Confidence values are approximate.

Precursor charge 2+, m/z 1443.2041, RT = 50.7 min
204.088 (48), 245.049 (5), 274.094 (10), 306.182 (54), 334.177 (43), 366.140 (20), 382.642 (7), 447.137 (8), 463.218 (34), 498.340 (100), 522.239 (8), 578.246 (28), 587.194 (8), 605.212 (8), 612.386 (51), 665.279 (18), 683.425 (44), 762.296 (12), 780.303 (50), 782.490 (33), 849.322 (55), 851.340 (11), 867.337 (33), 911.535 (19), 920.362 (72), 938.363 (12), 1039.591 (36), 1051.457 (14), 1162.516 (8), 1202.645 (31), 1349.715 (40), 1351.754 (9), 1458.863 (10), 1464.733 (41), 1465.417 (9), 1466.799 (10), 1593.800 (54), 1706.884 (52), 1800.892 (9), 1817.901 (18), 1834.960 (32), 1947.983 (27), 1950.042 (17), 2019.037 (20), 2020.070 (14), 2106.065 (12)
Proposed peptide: (cam)-IYEDSDSALQLEDFYQEVANPLLR (confidence 0.75)
Peaks accounted for: y4+ at 498.340, y5+ at 612.386, y6+ at 683.425, y7+ at 782.490, y8+ at 911.535, y9+ at 1039.591, y10+ at 1202.645, y11+ at 1349.715, y12+ at 1464.733, y13+ at 1593.800, y14+ at 1706.884, y15+ at 1834.960, y16+ at 1947.983, y17+ at 2019.037, y18+ at 2106.065, b2+ at 334.177, b3+ at 463.218, b4+ at 578.246, b5+ at 665.279, b6+ at 780.303, b7+ at 867.337, b8+ at 938.363, b9+ at 1051.457, y15-NH3+ at 1817.901, b6-H2O+ at 762.296, b7-H2O+ at 849.322, b8-H2O+ at 920.362, a2+ at 306.182, EDSD internal at 447.137

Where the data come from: Material from Sus scrofa domesticus was analysed. Sample details: material: decellularized heart extracellular matrix hydrogel. Enzyme used for proteolysis: trypsin. Instrument: Q Exactive HF (fragmentation by HCD).